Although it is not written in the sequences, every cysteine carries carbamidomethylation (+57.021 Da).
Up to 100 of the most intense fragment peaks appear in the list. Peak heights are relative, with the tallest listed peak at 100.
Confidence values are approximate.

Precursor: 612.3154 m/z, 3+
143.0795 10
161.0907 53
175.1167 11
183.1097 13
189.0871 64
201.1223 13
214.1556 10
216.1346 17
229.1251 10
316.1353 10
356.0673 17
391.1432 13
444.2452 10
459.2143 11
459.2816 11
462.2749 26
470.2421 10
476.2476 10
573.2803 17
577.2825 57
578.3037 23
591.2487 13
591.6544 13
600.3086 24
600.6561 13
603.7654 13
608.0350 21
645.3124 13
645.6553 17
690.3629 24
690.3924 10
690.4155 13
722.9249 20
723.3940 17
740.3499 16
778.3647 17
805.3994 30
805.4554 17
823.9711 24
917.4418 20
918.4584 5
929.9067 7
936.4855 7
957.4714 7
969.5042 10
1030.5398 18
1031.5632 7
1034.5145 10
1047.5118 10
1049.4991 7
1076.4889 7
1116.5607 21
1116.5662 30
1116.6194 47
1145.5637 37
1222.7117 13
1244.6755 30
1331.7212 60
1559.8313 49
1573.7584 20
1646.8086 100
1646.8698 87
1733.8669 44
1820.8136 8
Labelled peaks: 1646.8698: y15 | 189.0871: b2 | 1331.7212: y12 | 577.2825: y5 | 161.0907: a2 | 1559.8313: y14 | 1733.8669: y16 | 1145.5637: b11 | 805.3994: y7 | 1116.5662: y10 | 1244.6755: y11 | 462.2749: y4 | 690.3629: y6 | 1573.7584: b15 | 917.4418: b9 | 1030.5398: b10 | 573.2803: b11^2+ | 216.1346: int SK | 183.1097: int LS-18 | 201.1223: int LS | 391.1432: b4 | 591.2487: b6 | 175.1167: y1 | 444.2452: y4-18
Ranked matches:
1. TSSDLSKPTIDIDTVSR (confidence 0.99)
Chemical formula: C76H131N21O31 | Calculated monoisotopic mass: 1833.9320 Da | Error: -4.1 ppm | Bond coverage: 14 of 16 | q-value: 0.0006 | Observed mass: 1833.924 Da | Order not shown by the fragments: P8-T9, T14-V15

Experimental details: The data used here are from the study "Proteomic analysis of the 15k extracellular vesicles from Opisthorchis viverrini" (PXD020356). Sample organism: Opisthorchis viverrini. The study characterises the proteome of the larger extracellular vesicles (microvesicles pelleting at 15,000 g) released by the liver fluke Opisthorchis viverrini. Vesicles were split into surface-exposed peptides, luminal cargo and membrane-associated proteins, and each fraction was analysed by LC-MS/MS. Peptides were generated by digestion with trypsin. The mass spectrometer used for acquisition was TripleTOF 6600.